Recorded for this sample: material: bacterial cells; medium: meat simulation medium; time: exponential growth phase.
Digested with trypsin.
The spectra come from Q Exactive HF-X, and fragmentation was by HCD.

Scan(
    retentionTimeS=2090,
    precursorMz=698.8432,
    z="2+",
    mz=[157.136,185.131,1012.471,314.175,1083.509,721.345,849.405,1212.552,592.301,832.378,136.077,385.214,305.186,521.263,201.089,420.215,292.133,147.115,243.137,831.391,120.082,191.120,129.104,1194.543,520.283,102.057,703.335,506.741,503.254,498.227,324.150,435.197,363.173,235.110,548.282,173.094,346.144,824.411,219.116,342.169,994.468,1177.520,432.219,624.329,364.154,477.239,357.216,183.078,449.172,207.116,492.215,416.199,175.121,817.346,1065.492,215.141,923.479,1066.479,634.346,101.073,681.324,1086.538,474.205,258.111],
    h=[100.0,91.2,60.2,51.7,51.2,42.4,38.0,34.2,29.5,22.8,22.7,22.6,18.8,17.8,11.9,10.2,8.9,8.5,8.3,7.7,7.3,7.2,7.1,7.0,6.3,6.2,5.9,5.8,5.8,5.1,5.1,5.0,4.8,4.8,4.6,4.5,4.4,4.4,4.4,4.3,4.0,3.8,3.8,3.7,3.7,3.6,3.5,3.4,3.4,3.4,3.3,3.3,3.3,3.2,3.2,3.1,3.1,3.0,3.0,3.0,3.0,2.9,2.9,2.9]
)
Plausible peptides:
* ALEAYQEATDGTK (99%)
Theoretical neutral mass: 1395.6518 Da
Matched intensity: 91%
Cleavages seen: 10 of 12
Neutral mass: 1395.672 Da
Order taken from the database: A1-L2, G11-T12
Marked peaks: imm. Q = 101.073, imm. E = 102.057, y1-18 = 129.104, imm. Y = 136.077, y1 = 147.115, a2 = 157.136, AT internal = 173.094, EA-18 internal = 183.078, b2 = 185.131, EA internal = 201.089, AY-28 internal = 207.116, LE-28 internal = 215.141, AY internal = 235.110, LE internal = 243.137, QE internal = 258.111, YQ internal = 292.133, y3 = 305.186, b3 = 314.175, EAY-18 internal = 346.144, a4 = 357.216, AYQ internal = 363.173, EAY internal = 364.154, b4 = 385.214, y8-18(2+) = 416.199, y4 = 420.215, LEAY internal = 477.239, EAYQ internal = 492.215, y9-17(2+) = 498.227, y5-18 = 503.254, y9(2+) = 506.741, a5 = 520.283, y5 = 521.263, b5 = 548.282, y6 = 592.301, y7-18 = 703.335, y7 = 721.345, y8-18 = 831.391, y8-17 = 832.378, y8 = 849.405, y9-18 = 994.468, y9 = 1012.471, y10-18 = 1065.492, y10-17 = 1066.479, y10 = 1083.509, y11-18 = 1194.543, y11 = 1212.552